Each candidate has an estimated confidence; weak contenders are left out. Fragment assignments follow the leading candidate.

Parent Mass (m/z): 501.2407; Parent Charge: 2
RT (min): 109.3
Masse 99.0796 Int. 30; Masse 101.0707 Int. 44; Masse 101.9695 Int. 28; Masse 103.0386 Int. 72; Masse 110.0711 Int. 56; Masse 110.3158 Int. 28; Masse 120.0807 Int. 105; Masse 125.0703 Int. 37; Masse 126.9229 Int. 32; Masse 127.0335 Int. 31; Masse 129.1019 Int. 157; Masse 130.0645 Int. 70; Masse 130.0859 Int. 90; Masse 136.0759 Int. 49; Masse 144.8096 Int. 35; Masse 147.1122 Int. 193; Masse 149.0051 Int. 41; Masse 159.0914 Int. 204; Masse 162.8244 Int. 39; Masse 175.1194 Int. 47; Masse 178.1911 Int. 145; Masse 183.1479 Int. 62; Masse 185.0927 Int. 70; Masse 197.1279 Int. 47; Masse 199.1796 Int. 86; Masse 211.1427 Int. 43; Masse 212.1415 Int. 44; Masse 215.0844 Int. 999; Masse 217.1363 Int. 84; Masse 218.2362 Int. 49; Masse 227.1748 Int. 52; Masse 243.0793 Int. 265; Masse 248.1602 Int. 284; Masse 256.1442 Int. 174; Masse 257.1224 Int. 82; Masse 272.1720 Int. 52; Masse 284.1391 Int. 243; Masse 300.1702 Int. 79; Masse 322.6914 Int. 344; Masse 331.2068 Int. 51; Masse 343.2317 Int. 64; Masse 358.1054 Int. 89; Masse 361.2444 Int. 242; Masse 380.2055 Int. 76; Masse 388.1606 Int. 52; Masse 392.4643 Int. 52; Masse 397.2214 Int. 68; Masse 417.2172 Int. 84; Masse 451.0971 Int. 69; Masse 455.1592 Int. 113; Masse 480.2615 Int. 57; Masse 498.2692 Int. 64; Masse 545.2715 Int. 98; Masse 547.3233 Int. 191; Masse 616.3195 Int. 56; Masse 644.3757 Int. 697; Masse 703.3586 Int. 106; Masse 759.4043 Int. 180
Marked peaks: 147.1122 y1 +K, 248.1602 y2 +T, 361.2444 y3 +L, 547.3233 y4 +W, 644.3757 y5 +P, 322.6914 y5^2, 759.4043 y6 +D, 380.2055 y6^2, 243.0793 b2 +C[Pyro-carbamidomethyl]V, 358.1054 b3 +D, 455.1592 b4 +P, 129.1019 y1-H2O, 130.0859 y1-NH3, 343.2317 y3-H2O, 215.0844 a2, 256.1442 internal PW-CO, 284.1391 internal PW, 300.1702 internal WL, 397.2214 internal PWL, 498.2692 internal PWLT, 159.0914 imm(W)
Top hit: C[Pyro-carbamidomethyl]VDPWLTK, likely

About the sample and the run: This sample is of Homo sapiens origin. The sample: material: retinal pigment epithelium, organelle-enriched fraction; clinical group: no AMD (Minnesota Grading System stage 1). Proteins were proteolysed with trypsin. MS/MS acquired on Orbitrap Fusion Lumos.